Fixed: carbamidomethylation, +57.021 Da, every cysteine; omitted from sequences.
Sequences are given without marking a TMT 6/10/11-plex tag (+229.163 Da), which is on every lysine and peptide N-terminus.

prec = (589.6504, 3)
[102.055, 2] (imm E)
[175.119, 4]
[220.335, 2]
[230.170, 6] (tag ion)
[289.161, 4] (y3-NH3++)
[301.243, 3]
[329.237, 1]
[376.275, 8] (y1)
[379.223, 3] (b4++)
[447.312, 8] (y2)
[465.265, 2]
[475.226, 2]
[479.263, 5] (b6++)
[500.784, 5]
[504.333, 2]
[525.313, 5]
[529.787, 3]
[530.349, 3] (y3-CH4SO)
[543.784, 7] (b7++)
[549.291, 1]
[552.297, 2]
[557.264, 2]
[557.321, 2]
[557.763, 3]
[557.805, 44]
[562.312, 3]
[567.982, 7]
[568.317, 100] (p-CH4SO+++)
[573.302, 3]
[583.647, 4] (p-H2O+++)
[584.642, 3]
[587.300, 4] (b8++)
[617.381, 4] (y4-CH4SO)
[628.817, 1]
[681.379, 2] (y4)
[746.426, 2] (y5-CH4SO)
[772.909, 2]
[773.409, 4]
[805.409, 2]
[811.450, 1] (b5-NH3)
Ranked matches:
1. IREEAEESM(+15.99)AK (99%)
PTMs: oxidation on M9
Elemental formula: C68[13C]8H129N17[15N]2O26S
Share of listed intensity explained: 59%
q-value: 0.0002
From protein: Uncharacterized protein (DQK91_07360, A0A6P1ZIK7)
Position in protein: 197-207

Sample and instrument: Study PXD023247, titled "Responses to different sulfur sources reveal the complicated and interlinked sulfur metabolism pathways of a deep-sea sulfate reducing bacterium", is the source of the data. The material is from Oceanidesulfovibrio marinus. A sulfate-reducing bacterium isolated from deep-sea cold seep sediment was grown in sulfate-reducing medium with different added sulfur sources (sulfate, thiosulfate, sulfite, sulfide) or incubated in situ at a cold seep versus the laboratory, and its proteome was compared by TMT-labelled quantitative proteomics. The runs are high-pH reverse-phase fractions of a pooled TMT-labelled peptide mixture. Proteolysis was carried out with trypsin. Peptides were fragmented with HCD and the spectra were recorded on Q Exactive Plus.